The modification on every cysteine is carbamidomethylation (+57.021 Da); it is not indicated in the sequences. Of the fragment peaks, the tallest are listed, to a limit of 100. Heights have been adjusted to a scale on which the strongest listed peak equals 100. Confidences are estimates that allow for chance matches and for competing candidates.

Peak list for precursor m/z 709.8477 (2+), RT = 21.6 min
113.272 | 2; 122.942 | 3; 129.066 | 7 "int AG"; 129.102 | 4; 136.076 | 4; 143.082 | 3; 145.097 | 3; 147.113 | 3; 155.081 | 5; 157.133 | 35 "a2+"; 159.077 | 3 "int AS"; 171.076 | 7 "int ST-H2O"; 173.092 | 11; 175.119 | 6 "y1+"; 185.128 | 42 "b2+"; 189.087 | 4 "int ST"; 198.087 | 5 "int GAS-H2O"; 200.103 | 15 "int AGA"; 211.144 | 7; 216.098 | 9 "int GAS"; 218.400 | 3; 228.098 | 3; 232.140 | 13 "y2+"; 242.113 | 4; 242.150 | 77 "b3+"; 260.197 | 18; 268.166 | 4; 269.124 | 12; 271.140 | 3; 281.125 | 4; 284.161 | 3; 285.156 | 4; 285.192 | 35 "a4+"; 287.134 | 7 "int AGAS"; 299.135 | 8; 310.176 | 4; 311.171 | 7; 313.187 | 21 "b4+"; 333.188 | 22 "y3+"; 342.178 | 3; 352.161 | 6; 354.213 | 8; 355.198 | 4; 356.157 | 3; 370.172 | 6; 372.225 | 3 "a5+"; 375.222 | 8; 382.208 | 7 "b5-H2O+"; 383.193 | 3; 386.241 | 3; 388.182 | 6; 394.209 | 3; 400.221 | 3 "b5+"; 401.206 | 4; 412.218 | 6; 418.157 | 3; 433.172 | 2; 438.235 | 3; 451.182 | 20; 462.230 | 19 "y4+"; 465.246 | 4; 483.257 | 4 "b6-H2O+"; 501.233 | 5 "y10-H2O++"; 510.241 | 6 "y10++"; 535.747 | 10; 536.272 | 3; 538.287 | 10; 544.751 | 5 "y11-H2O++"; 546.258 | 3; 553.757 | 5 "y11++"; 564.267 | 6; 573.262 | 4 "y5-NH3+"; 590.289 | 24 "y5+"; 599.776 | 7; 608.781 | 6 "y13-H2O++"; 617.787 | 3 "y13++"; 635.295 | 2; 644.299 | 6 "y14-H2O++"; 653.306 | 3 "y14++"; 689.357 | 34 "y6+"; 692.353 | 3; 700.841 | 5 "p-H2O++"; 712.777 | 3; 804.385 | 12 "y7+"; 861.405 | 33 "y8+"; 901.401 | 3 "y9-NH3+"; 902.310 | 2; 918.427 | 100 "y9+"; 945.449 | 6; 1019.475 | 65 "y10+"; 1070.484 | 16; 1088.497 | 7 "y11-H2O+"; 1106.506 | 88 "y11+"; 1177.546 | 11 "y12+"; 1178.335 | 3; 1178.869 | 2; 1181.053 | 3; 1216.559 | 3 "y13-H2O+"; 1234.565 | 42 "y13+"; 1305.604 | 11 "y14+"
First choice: IAGASTGGDVQETGR
Confidence in the match: 99%
Runners-up: nothing close
Mods: none
Elemental formula: C56H95N19O24
Calculated mass: 1417.6797 Da
Explained intensity: 73%
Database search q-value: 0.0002
Order taken from the database: none

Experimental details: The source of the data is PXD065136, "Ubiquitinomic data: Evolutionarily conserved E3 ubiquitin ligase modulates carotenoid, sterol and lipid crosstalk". organism=Phaffia rhodozyma. Conditions of this sample: strain: CBS 6938; material: cells; time: 12 h culture; extract: K-ε-GG ubiquitin remnant peptide enrichment. enzyme=trypsin. How were the spectra acquired? On Q Exactive HF-X, using HCD.